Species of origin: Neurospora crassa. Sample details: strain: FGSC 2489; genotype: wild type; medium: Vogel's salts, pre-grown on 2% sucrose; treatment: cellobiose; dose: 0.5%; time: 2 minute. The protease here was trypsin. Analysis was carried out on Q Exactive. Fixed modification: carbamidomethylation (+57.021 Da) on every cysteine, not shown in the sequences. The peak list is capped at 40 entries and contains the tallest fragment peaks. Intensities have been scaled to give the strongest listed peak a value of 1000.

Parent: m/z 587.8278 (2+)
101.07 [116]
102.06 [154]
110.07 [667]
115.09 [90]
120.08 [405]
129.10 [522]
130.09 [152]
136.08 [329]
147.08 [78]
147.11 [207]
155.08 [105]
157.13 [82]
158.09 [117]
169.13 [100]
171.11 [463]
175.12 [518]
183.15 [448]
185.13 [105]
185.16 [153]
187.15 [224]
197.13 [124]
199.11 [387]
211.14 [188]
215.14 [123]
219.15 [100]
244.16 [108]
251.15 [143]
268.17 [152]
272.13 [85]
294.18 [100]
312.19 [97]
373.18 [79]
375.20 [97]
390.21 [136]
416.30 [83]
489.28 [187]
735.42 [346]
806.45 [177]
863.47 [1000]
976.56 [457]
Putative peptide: TPLGAFVVSQR
Estimated probability: 90%
Next best: none found
Theoretical neutral mass: 1173.6506 Da
Precursor error: -8.1 ppm
Share of listed intensity explained: 59%
Backbone bonds with an ion: 7 of 10
Protein's organism: Neurospora crassa
Neutral mass: 1173.641 Da
Stretches of unproven order: T1-P2, F6-V7, S9-Q10
Annotated peaks: 101.07 immonium Q | 120.08 immonium F | 158.09 y1-NH3 | 171.11 a2 | 175.12 y1 | 183.15 internal-PL-CO | 199.11 b2 | 211.14 internal-PL | 268.17 internal-PLG | 294.18 b3-H2O | 312.19 b3 | 373.18 y3-NH3 | 375.20 internal-GAFV | 390.21 y3 | 489.28 y4 | 735.42 y6 | 806.45 y7 | 863.47 y8 | 976.56 y9